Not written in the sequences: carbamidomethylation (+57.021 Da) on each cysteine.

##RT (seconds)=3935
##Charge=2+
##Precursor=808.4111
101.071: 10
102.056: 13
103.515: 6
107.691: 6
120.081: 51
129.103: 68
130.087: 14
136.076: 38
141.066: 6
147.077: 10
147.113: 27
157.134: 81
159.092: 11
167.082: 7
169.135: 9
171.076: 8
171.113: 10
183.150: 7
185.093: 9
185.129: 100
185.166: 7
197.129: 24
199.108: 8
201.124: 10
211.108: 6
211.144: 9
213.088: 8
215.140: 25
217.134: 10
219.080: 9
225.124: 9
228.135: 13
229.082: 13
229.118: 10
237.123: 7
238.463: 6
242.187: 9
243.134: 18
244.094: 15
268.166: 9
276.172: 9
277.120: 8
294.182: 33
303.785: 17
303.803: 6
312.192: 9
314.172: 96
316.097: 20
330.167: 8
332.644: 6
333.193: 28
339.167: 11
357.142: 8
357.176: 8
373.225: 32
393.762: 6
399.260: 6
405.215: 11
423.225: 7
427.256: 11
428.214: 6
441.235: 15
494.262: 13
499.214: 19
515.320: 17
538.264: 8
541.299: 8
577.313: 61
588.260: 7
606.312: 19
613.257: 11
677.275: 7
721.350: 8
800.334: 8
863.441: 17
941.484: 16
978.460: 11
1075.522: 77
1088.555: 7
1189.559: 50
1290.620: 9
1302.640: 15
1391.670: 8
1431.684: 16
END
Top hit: AIEINPDSAQPFKW
Match confidence: very strong
Mods: none
Molecular formula: C75H110N18O22
Mass error: +2.1 ppm
Share of listed intensity explained: 56%
Bonds covered: 8 of 13
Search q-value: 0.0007
Peptide ends: one end was not made by the enzyme
Order not shown by the fragments: A1-I2, S8-Q10, P11-F12, K13-W14
Peaks accounted for:
333.193,y2
577.313,y4
863.441,y7
978.460,y8
1075.522,y9
538.264,y9^2+
1189.559,y10
1302.640,y11
1431.684,y12
185.129,b2
314.172,b3
427.256,b4
541.299,b5
157.134,a2
399.260,a4
185.093,internal-PD-28
213.088,internal-PD
215.140,internal-IE-28
225.124,internal-IE-18
228.135,internal-IN
243.134,internal-IE
276.172,internal-FK
339.167,internal-EIN-18
357.176,internal-EIN
373.225,internal-PFK
499.214,internal-PDSAQ
101.071,imm Q
102.056,imm E
120.081,imm F
159.092,imm W

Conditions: This sample is of Actinia fragacea origin. Protease used: trypsin. Recorded with HCD fragmentation (instrument: Q Exactive HF).